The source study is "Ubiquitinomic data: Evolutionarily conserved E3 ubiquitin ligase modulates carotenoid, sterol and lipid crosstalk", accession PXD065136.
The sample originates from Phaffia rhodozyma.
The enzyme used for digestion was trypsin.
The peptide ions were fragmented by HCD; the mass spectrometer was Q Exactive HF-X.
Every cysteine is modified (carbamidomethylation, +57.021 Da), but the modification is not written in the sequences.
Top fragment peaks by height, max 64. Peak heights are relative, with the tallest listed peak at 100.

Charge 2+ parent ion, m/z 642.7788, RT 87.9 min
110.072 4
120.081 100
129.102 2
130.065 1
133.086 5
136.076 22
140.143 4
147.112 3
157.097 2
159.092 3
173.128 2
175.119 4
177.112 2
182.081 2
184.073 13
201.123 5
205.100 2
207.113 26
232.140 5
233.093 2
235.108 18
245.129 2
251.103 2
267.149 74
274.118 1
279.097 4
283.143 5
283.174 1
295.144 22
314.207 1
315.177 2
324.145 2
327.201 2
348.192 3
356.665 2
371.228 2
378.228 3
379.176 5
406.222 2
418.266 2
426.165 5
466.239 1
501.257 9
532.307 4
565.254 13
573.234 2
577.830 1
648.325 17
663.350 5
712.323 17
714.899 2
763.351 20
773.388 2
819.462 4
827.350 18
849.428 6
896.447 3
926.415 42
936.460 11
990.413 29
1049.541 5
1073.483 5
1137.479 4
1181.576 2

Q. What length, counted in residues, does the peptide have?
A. A total of 9 residues.

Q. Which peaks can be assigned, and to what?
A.
y(1)+ +R 175.119
y(2)+ +G 232.140
y(3)+ +M[+15.9949] 379.176
y(4)+ +W 565.254
y(5)+ +F 712.323
y(5)++ 356.665
y(6)+ +D 827.350
y(7)+ +Y 990.413
y(8)+ +F 1137.479
b(2)+ +FF 295.144
b(4)+ +YD 573.234
y(3)-CH4SO+ 315.177
y(4)-CH4SO+ 501.257
y(5)-CH4SO+ 648.325
y(6)-CH4SO+ 763.351
y(7)-CH4SO+ 926.415
y(8)-CH4SO+ 1073.483
a(2)+ 267.149
internal YD-CO 251.103
internal YD 279.097
internal FYD 426.165
imm. F 120.081
imm. Y 136.076
imm. W 159.092

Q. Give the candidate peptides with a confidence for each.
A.
* FFYDFWM[+15.9949]GR: almost certain
Apparently also in the isolation window: SFLSWMNGTIK (2+, m/z 642.33): y(1)+ 147.112, b(2)+ 235.108, b(3)+ 348.192, y(4)+ 418.266, y(5)+ 532.307, y(6)+ 663.350, y(7)+ 849.428, y(8)+ 936.460, y(9)+ 1049.541